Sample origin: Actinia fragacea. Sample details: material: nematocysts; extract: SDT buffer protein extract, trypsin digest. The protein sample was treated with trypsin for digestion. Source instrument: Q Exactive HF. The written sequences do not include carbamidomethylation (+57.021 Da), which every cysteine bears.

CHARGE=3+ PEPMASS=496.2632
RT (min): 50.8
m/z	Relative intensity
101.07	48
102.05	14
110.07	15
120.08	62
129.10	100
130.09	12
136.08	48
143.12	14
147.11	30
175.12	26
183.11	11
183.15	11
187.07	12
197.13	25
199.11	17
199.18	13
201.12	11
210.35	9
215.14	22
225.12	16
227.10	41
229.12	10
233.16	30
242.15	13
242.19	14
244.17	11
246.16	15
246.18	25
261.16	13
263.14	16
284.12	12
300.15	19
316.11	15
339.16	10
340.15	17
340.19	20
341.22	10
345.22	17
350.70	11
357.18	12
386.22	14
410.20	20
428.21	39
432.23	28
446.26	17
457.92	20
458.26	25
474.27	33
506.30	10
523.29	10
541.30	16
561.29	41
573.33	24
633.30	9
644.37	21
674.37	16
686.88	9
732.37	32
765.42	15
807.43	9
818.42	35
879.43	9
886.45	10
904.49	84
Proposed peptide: QLDALQGSLDAEVK
Match confidence: almost certain
Modified residues: none; Formula: C63H107N17O24; Precursor mass error: +0.2 ppm; Explained intensity: 38%; Cleavages seen: 10 of 13; Protein match: Myosin heavy chain, striated muscle-like isoform X1 (LOC116299520, A0A6P8IE54); Residues whose order the peaks leave open: Q1-L2, G7-S8, A11-E12
Labelled peaks: 147.11 [y1]; 246.18 [y2]; 446.26 [y4]; 561.29 [y5]; 674.37 [y6]; 818.42 [y8]; 242.15 [b2]; 357.18 [b3]; 428.21 [b4]; 541.30 [b5]; 129.10 [y1-18]; 130.09 [y1-17]; 225.12 [b2-17]; 339.16 [b3-18]; 340.15 [b3-17]; 410.20 [b4-18]; 523.29 [b5-18]; 101.07 [a1]; 300.15 [LDA internal]; 316.11 [DAE internal]; 102.05 [Imm-E]